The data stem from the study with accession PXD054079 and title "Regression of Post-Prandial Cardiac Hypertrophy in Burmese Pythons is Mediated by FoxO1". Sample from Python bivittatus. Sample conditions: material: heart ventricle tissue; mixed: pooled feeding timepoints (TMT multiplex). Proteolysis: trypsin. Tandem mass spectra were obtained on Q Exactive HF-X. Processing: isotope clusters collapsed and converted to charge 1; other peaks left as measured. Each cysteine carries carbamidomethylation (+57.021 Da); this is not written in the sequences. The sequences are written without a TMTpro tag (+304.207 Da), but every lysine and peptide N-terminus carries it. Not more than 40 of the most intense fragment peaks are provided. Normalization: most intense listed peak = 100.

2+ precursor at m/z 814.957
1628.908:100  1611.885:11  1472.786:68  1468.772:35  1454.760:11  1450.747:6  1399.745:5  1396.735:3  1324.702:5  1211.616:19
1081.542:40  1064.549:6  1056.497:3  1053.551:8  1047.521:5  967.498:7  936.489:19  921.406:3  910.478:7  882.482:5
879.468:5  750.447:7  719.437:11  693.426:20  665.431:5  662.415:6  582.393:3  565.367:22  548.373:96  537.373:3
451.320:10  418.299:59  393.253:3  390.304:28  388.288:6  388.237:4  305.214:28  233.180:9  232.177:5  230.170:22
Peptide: IFQGCGNPK
Probability correct: 99%
Modified residues: only the fixed ones
Chemical formula: C60[13C]14H119N15[15N]4O19S
Protein's organism: Python bivittatus
Precursor neutral mass: 1627.899 Da
Order not shown by the fragments: none
Peaks accounted for:
305.214 tag ion
390.304 a1
418.299 b1
451.320 y1
537.373 a2
548.373 y2
565.367 b2
662.415 y3
665.431 a3
693.426 b3
719.437 y4
750.447 b4
879.468 y5
882.482 a5
910.478 b5
936.489 y6
967.498 b6
1047.521 y7-NH3
1053.551 a7
1064.549 y7
1081.542 b7
1211.616 y8
1628.908 precursor